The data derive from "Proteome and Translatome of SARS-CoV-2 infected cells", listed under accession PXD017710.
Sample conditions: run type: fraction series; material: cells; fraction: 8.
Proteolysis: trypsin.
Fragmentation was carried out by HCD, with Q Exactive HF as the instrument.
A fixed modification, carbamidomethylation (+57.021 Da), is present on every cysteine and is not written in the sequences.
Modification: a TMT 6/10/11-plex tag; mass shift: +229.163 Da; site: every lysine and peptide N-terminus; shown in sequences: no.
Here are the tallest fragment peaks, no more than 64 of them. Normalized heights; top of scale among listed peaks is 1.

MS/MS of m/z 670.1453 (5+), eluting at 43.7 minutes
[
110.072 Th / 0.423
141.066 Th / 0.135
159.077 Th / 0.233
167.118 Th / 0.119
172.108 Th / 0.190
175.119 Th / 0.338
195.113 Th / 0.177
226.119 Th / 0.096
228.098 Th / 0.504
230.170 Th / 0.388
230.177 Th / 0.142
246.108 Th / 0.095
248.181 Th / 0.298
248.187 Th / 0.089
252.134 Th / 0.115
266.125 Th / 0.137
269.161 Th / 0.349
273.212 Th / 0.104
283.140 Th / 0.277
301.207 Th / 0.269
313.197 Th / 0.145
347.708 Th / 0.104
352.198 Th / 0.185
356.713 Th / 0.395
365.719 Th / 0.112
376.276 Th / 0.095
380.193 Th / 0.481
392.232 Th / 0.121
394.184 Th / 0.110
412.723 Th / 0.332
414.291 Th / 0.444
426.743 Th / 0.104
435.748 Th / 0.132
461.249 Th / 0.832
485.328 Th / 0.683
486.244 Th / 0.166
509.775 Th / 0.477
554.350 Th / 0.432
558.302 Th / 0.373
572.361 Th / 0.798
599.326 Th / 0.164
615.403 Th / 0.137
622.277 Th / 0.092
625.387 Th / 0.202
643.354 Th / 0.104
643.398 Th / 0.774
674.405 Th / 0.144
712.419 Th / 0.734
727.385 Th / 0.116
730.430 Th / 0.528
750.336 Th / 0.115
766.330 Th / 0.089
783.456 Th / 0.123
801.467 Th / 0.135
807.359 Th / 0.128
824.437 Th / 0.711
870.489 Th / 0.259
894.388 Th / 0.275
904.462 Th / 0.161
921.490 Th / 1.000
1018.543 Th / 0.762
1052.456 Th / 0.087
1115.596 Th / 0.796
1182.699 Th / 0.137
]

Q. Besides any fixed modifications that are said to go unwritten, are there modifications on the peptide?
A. The answer is no.

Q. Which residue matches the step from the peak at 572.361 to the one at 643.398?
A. That is a gap of 71.037, so it matches alanine (A) (residue mass 71.037).

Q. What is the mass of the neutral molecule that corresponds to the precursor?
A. Using (m/z − 1.00728) × 5, the mass is 3345.690 Da.

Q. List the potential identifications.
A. AIASASASASGPCVHQQPPGQPPPPQLSSHR (0.99)

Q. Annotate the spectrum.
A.
mz,ion
175.12,y1
486.24,y4
599.33,y5
727.39,y6
824.44,y7
412.72,y7++
921.49,y8
461.25,y8++
1018.54,y9
509.78,y9++
1115.60,y10
558.30,y10++
301.21,b1
414.29,b2
485.33,b3
572.36,b4
643.40,b5
730.43,b6
801.47,b7
904.46,y8-NH3
554.35,b4-H2O
625.39,b5-H2O
712.42,b6-H2O
783.46,b7-H2O
870.49,b8-H2O
273.21,a1
615.40,a5
141.07,internal-AS-H2O
159.08,internal-AS
167.12,internal-PP-CO
195.11,internal-PP
226.12,internal-QP
228.10,internal-SAS-H2O
246.11,internal-SAS
252.13,internal-PPG
266.13,internal-HQ
283.14,internal-PGQ
380.19,internal-QPPG
394.18,internal-HQQ
622.28,internal-PCVHQ
750.34,internal-PCVHQQ
110.07,Imm-H
230.17,tag ion

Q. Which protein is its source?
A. UDP-galactose translocator (SLC35A2, P78381), residues 347 to 377.

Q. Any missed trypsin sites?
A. Zero missed sites.

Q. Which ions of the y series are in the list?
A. y1, y4, y5, y6, y7, y8, y9 and y10.